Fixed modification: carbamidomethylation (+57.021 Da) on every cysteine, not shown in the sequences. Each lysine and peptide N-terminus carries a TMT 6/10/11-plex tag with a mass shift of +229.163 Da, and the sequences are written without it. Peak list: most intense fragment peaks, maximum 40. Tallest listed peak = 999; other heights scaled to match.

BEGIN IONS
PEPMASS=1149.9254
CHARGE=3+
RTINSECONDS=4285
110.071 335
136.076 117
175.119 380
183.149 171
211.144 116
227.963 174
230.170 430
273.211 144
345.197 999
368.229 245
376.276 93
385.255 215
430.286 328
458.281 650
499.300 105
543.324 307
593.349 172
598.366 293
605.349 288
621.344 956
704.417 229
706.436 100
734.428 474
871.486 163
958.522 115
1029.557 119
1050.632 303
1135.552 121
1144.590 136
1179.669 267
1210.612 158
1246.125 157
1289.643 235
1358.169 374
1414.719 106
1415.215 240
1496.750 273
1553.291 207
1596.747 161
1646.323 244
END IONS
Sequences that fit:
1. DIYIHSAPEENEELRQDEPLLENVPIR (good, 90%)
Chemical formula: C148[13C]4H240N39[15N]O51 | Bonds covered: 12 of 26 | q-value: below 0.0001 | Protein: LD19715p (TwdlF, Q9VMZ5) | Species: Drosophila melanogaster | Neutral mass: 3446.754 Da | Order not fixed by the main ion series: P8-D17, P19-E22, N23-V24, P25-I26
Peak annotations:
110.071 immonium H
136.076 immonium Y
175.119 y1
183.149 internal PL-CO
211.144 internal PL
230.170 cleaved tag
345.197 b1
368.229 y3-NH3
385.255 y3
430.286 a2
458.281 b2
593.349 a3
598.366 y5
621.344 b3
706.436 a4
734.428 b4
871.486 b5
958.522 b6
1029.557 b7
1050.632 y9
1179.669 y10

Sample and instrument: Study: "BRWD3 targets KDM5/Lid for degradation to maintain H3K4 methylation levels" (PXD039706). Taxonomy: Drosophila melanogaster. Sample details: material: embryos; time: 18-24 h after egg laying; extract: anti-HA immunoprecipitation; mixed conditions: BRWD3-HA IP and Oregon-R control IP, 3 replicates each. Enzymatic digestion was performed using trypsin. Fragmentation by HCD; spectra measured on Orbitrap Fusion.